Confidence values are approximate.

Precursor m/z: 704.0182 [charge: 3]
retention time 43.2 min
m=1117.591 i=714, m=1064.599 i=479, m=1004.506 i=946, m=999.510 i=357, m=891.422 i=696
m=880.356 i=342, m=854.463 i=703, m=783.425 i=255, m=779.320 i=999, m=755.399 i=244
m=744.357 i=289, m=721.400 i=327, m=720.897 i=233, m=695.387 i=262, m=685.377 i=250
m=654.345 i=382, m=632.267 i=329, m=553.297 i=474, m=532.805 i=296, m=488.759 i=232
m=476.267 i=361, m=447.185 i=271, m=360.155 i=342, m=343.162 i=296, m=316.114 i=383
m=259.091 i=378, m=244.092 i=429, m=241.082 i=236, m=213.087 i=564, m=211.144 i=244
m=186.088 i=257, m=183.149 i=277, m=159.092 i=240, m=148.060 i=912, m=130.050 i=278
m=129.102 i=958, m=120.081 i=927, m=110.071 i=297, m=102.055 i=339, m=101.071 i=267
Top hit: GKDISDQFLILTPDFSGQE
Estimated confidence: good, 90%
Next best: none found
PTMs: none | Calculated monoisotopic mass: 2109.0266 Da | Precursor error: +2.9 ppm | Share of listed intensity explained: 55% | Bond coverage: 6 of 18 | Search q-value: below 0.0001 | Order not fixed by the main ion series: G1-Q7, L11-T12, P13-Q18
Assigned peaks:
m/z 101.071: imm Q
m/z 102.055: imm E
m/z 120.081: imm F
m/z 130.050: y1-H2O
m/z 148.060: y1
m/z 186.088: internal GQ
m/z 213.087: internal PD
m/z 244.092: internal DQ
m/z 259.091: y2-NH3
m/z 316.114: y3-NH3
m/z 360.155: internal PDF
m/z 447.185: internal PDFS
m/z 632.267: internal PDFSGQ
m/z 744.357: b7
m/z 779.320: y7
m/z 891.422: b8
m/z 1004.506: b9
m/z 1117.591: b10

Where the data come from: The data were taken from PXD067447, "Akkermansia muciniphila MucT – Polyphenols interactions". Origin (species): Akkermansia muciniphila ATCC BAA-835. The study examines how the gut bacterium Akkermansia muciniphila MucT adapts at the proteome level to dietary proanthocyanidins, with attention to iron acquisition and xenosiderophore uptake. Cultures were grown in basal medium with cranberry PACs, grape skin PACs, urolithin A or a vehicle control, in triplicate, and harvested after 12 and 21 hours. Cell pellets lysed by sonication in Tris buffer, proteins reduced, alkylated and trypsin digested; peptides analysed by nanoLC-MS/MS on an nLC1000 with an Orbitrap Exploris 480. Recorded for this sample: strain: MucT (ATCC BAA-835); material: cells; medium: basal medium; treatment: vehicle control; time: 21 h. The enzyme used for digestion was trypsin. How were the spectra acquired? On Orbitrap Exploris 480, using HCD.